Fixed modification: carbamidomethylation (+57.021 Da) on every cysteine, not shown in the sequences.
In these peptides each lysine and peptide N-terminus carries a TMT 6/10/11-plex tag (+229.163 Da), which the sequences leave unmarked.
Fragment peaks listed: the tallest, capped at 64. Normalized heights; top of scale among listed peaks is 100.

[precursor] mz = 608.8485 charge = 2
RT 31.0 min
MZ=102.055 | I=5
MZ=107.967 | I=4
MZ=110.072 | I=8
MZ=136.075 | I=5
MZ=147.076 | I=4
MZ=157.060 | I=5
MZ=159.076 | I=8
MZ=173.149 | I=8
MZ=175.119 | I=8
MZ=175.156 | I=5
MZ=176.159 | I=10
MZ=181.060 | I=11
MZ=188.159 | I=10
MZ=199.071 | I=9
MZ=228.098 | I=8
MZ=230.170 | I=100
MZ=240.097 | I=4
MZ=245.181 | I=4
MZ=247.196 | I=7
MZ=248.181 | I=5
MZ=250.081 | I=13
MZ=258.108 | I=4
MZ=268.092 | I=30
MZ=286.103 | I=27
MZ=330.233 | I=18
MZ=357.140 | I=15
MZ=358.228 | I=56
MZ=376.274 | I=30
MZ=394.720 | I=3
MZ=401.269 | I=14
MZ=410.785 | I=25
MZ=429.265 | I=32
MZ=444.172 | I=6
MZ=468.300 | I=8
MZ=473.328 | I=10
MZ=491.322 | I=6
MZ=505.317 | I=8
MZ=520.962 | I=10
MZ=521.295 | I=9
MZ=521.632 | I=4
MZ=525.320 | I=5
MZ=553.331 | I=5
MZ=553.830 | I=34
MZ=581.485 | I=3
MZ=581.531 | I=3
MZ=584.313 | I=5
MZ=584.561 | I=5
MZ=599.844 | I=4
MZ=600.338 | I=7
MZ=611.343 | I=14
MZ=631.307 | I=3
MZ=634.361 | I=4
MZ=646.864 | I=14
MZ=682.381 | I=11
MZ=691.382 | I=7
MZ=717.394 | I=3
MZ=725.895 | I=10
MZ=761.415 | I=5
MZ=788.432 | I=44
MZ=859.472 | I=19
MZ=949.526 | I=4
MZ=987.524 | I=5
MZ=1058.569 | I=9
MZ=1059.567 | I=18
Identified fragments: {"cleaved tag": 230.170, "b1+": 358.228, "y5+": 788.432, "b2+": 429.265, "y1+": 376.274, "y6+": 859.472, "a1+": 330.233, "a2+": 401.269, "y2+": 505.317, "y4+": 691.382, "parent-NH3++": 600.338, "immonium E": 102.055, "parent-H2O++": 599.844, "y3+": 634.361, "y5++": 394.720}
What it could be:
1) QAPGEEK | near certain
PTMs: only the fixed ones
Molecular formula: C47[13C]8H91N11[15N]2O17
Monoisotopic mass: 1215.6865 Da
Mass error: -3.3 ppm
Source protein: Bromodomain-containing protein 7 (Brd7, O88665)
Residues: 72-78
Species: Mus musculus
Order not shown by the fragments: none

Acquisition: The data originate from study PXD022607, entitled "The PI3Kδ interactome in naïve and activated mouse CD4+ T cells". The sample under study is from Mus musculus. Digest: trypsin. Acquisition details: instrument Q Exactive Plus, fragmentation HCD.